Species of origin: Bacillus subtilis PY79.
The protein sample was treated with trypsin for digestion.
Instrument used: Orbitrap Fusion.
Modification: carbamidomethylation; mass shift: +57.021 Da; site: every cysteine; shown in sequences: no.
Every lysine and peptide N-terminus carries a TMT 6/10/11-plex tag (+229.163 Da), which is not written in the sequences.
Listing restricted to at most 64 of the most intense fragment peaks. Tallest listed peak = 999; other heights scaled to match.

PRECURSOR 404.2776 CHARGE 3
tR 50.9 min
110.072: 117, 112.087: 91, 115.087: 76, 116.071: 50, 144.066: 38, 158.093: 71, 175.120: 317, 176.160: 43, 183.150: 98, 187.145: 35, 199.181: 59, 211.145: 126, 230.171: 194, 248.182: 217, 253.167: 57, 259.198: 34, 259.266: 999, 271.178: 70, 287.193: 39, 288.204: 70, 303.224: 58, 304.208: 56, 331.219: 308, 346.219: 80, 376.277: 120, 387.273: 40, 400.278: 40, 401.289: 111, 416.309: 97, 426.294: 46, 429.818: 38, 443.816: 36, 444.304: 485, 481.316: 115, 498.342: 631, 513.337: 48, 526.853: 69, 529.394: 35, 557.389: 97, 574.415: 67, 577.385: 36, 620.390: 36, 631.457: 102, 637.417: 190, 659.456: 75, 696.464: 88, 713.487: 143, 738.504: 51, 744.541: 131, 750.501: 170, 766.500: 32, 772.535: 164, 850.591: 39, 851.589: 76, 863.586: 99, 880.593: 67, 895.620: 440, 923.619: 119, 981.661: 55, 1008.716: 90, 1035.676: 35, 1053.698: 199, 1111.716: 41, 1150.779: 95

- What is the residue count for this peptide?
  It contains 8 residues.

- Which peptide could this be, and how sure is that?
  TLIRPLIR
Certainty: firm, 99%
Lower-ranked matches: n/a

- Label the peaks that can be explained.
    175.120 y1
  288.204 y2
  401.289 y3
  498.342 y4
  331.219 b1
  444.304 b2
  557.389 b3
  713.487 b4
  158.093 y1-NH3
  271.178 y2-NH3
  481.316 y4-NH3
  637.417 y5-NH3
  750.501 y6-NH3
  863.586 y7-NH3
  426.294 b2-H2O
  696.464 b4-NH3
  303.224 a1
  416.309 a2
  529.394 a3
  183.150 internal PL-CO
  211.145 internal PL
  112.087 Imm-R-NH3
  230.171 cleaved tag